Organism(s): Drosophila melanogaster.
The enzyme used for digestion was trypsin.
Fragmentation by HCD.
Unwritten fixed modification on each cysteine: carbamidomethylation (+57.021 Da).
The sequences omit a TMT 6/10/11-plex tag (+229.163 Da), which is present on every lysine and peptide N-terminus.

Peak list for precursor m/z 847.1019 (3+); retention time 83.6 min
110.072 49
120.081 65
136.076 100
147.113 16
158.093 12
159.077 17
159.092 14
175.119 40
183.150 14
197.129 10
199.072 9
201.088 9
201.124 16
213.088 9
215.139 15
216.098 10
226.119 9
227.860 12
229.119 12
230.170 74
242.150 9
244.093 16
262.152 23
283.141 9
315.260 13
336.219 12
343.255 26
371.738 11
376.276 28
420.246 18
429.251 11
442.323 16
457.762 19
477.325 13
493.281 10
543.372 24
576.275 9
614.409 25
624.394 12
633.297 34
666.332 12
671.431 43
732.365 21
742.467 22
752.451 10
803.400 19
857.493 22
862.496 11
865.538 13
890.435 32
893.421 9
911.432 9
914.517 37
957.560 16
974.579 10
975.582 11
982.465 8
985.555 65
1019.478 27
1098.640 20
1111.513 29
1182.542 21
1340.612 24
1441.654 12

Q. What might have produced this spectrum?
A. TYGDASSAEYAESILQFTK (99%)

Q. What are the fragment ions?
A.
136.076 → imm(Y)
230.170 → tag ion
120.081 → imm(F)
1111.513 → b9
376.276 → y1
244.093 → internal-GDA
477.325 → y2
865.538 → y5
666.332 → b4
624.394 → y3
752.451 → y4
911.432 → b7
893.421 → b7-H2O
982.465 → b8

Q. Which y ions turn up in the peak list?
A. y1, y2, y3, y4 and y5.